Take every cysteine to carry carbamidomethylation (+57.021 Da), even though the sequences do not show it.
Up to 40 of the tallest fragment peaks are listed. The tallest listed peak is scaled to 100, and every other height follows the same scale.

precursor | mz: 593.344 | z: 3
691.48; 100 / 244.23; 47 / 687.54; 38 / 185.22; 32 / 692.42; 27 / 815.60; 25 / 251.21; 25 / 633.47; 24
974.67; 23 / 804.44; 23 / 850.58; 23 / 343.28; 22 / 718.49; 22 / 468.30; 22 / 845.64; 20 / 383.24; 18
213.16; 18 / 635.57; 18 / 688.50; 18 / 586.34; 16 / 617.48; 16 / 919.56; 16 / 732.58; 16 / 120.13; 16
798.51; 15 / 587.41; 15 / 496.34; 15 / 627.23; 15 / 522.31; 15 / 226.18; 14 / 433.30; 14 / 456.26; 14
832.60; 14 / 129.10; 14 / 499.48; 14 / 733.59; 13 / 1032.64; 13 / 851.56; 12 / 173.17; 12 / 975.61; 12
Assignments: y2 +PK (244.23) | y3 +V (343.28) | y5 +GV (499.48) | y6 +S (586.34) | y7 +T (687.54) | y8 +Q (815.60) | b2 +LH (251.21) | b6 (635.57) | b8 +TN (850.58) | y1-H2O (129.10) | y2-H2O (226.18) | y8-NH3 (798.51) | b6-H2O (617.48) | b14++ or b7-H2O (718.49) | y7 iso1 (688.50) | b8 iso1 (851.56)
Rank 1: LHIASITNLQTSGVVPK
Probability correct: 99%
Formula: C79H136N22O24
Theoretical neutral mass: 1777.0098 Da
Source protein: Filamin/ABP280 repeat-containing protein (TGME49_271780, S8F1N8)
Position in protein: 804-820
Taxon: Toxoplasma gondii
Precursor neutral mass: 1777.010 Da

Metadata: Sample source (organism): Toxoplasma gondii. The proteins underwent trypsin digestion. Spectra were acquired on Orbitrap Eclipse. Fragments were measured at unit resolution, so match them within 0.5 m/z.